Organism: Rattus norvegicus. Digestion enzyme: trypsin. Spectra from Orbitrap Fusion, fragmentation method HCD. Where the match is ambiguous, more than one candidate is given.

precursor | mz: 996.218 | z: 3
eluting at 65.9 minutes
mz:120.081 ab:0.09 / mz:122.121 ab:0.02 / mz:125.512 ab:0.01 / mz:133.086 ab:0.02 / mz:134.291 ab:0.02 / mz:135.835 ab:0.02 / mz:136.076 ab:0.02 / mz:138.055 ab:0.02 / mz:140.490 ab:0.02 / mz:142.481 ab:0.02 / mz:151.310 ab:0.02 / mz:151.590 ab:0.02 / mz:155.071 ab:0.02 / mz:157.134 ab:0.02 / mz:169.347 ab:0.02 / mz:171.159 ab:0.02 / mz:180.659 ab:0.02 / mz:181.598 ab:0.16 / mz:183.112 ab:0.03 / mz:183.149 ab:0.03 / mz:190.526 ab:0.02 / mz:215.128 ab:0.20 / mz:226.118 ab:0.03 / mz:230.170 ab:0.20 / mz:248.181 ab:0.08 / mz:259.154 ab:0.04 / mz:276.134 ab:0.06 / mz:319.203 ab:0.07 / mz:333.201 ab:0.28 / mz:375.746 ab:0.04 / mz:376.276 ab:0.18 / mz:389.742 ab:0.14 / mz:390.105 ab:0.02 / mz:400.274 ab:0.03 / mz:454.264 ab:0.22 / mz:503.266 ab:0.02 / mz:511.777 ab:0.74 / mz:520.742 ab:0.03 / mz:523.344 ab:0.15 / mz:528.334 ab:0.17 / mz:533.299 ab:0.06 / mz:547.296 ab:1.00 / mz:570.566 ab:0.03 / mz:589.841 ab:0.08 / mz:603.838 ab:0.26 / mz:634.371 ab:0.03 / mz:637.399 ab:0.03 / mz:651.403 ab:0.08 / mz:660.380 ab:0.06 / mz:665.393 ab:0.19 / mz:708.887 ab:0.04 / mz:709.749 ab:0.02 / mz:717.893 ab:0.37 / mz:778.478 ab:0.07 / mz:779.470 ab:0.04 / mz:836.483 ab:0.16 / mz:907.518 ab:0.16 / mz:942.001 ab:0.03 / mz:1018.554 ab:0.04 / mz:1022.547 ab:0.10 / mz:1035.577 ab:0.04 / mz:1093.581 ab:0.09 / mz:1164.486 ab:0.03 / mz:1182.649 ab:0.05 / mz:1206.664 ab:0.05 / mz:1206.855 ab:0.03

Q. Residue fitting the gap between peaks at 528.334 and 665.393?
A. Observed difference: 137.059. Matching residue: histidine (H). Residue mass: 137.059.

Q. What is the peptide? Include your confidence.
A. (+229.16)-LGQHIEDALLDVASLFQAGQQFK(+229.16)
Conf.: 99%

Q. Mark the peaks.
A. 376.276 (y1+) | 523.344 (y2+) | 651.403 (y3+) | 836.483 (y5+) | 1035.577 (y7+) | 1182.649 (y8+) | 400.274 (b2+) | 528.334 (b3+) | 665.393 (b4+) | 333.201 (b4++) | 778.478 (b5+) | 389.742 (b5++) | 907.518 (b6+) | 454.264 (b6++) | 1022.547 (b7+) | 511.777 (b7++) | 1093.581 (b8+) | 547.296 (b8++) | 1206.664 (b9+) | 603.838 (b9++) | 660.380 (b10++) | 717.893 (b11++) | 634.371 (y3-NH3+) | 1018.554 (y7-NH3+) | 503.266 (b7-NH3++) | 708.887 (b11-H2O++) | 637.399 (a4+) | 276.134 (int. FQ) | 120.081 (imm F) | 230.170 (cleaved tag)

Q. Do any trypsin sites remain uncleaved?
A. No, none.

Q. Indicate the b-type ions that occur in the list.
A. b2, b3, b4, b5, b6, b7, b8, b9, b10 and b11.